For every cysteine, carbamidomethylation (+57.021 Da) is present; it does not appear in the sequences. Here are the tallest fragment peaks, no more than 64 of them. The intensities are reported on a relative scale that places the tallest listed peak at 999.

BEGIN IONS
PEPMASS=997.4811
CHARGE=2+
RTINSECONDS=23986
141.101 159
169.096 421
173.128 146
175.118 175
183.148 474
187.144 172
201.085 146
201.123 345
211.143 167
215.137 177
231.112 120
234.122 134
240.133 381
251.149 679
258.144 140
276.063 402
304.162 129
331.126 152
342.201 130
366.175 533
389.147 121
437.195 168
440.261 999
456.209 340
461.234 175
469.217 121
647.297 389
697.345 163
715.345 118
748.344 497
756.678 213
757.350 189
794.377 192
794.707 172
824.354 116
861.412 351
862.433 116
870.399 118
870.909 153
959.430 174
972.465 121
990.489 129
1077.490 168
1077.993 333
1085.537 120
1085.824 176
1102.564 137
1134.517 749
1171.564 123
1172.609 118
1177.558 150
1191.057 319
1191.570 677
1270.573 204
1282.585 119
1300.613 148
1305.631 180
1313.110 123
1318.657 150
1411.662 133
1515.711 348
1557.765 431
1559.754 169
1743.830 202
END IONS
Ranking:
1) LHDLSQELVEDFVYMR (90%)
Intensity explained: 18%
From protein: GOLD domain-containing protein (TRIADDRAFT_6732, B3S6D8)
Position in protein: 130-145
Neutral mass: 1992.948 Da
Fragment assignments:
| m/z | ion |
|---|---|
| 175.118 | y1 |
| 469.217 | y3 |
| 715.345 | y5 |
| 959.430 | y7 |
| 1171.564 | y9 |
| 1300.613 | y10 |
| 1515.711 | y12 |
| 1743.830 | y14 |
| 251.149 | b2 |
| 366.175 | b3 |
| 1282.585 | y10-H2O |
| 1411.662 | y11-NH3 |

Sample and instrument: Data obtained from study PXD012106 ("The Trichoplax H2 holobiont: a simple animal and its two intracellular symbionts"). Source organism: Trichoplax sp. H2. The sample: material: whole animals. The protease here was trypsin. Spectra were recorded on Q Exactive using HCD fragmentation.